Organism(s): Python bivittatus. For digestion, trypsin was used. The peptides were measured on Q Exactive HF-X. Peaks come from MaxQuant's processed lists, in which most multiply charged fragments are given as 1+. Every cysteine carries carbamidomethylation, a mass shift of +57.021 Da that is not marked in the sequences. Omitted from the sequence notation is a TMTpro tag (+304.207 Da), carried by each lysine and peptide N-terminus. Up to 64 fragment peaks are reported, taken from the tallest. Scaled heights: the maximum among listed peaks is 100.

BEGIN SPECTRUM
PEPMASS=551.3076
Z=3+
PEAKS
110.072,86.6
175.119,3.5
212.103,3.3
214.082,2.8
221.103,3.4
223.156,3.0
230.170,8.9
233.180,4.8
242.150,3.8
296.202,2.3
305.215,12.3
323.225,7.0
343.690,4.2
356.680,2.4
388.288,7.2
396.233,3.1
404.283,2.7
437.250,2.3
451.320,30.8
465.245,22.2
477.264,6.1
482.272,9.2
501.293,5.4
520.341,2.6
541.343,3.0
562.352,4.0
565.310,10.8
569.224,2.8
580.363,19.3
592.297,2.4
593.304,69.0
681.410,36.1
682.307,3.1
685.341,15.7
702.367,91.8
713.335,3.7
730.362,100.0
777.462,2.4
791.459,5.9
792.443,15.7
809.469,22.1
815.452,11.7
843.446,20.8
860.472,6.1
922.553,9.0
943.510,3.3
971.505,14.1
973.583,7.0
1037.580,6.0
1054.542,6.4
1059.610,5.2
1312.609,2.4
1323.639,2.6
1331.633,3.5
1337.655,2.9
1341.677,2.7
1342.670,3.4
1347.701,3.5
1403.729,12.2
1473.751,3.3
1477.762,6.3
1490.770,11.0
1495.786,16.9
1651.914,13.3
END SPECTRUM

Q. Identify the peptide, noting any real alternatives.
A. CQHLQTEK
Estimated confidence: 99%

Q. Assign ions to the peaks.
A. 110.072 = immonium H; 242.150 = int LQ; 305.215 = cleaved tag; 356.680 = b3-H2O^2; 396.233 = y4-H2O^2; 437.250 = a1; 451.320 = y1; 465.245 = b1; 562.352 = y2-H2O; 565.310 = a2; 580.363 = y2; 592.297 = b7-H2O^2; 593.304 = b2; 681.410 = y3; 702.367 = a3; 713.335 = b3-NH3; 730.362 = b3; 791.459 = y4-H2O; 792.443 = y4-NH3; 809.469 = y4; 815.452 = a4; 843.446 = b4; 922.553 = y5; 943.510 = a5; 971.505 = b5; 1054.542 = b6-H2O; 1059.610 = y6; 1651.914 = prec

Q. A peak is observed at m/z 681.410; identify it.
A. m/z 681.410 is assigned as y3, that is, the last 3 residues (TEK), charge 1+.

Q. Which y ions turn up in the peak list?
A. y1, y2, y3, y4, y5 and y6.

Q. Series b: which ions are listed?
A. b1, b2, b3, b4 and b5.